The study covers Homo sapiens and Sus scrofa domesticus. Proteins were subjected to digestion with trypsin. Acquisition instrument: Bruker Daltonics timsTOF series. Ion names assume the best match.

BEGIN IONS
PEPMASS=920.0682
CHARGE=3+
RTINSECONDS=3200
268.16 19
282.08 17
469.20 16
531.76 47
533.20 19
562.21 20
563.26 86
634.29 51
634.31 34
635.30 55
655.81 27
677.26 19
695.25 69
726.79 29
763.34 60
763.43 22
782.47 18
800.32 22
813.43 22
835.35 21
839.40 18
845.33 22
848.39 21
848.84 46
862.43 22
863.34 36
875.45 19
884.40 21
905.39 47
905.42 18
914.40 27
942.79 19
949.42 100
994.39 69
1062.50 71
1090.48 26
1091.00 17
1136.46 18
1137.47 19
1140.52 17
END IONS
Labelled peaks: y8^2 (531.76), b5-H2O (562.21), y4 (563.26), y5 (634.29), b6 (695.25), y6 (763.34), a8 (835.35), b8-H2O (845.33), b8 (863.34), precursor-NH3^3 (914.40), y7 (949.42), b9 (994.39), y8 (1062.50), b11 (1136.46), b11 isotope (1137.47), y20^2 (1140.52)
ID: EEGYTDPAMAAQDAM(+15.99)VLWEAC(+57.02)QQK
Confidence in the match: 0.90
Elemental formula: C116H176N30O42S3; Mass error: +3.9 ppm; Protein match: Annexin A10 (ANXA10, Q9UJ72); Position in protein: 164-187; Observed mass: 2757.183 Da; Residues the ladder does not order: E1-Y4, T5-D6, P7-A8, Q12-V16, C21-K24